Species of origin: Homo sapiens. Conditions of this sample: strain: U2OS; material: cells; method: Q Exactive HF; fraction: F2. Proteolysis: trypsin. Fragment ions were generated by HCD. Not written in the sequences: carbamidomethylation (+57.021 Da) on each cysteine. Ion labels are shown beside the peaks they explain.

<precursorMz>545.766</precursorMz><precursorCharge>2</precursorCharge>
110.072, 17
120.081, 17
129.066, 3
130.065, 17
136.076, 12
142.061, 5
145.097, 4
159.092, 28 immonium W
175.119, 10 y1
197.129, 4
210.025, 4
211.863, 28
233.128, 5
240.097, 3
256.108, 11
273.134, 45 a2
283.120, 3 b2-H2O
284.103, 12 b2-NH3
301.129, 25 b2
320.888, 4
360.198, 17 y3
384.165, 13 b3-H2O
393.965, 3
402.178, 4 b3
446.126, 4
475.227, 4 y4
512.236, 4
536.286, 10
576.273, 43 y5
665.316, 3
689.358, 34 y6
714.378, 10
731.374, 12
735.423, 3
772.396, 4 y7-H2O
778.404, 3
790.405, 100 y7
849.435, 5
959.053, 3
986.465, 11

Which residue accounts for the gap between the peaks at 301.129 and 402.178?
A difference of 101.049 is observed; it matches threonine (T), residue mass 101.048.

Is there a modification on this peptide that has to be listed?
No, there is none to report.

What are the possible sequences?
NWTITDANR
Match confidence: 99%

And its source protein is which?
Phosphatidylinositol-3,5-bisphosphate 3-phosphatase MTMR8 (MTMR8, Q96EF0), residues 145 to 153.

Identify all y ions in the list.
y1, y3, y4, y5, y6 and y7.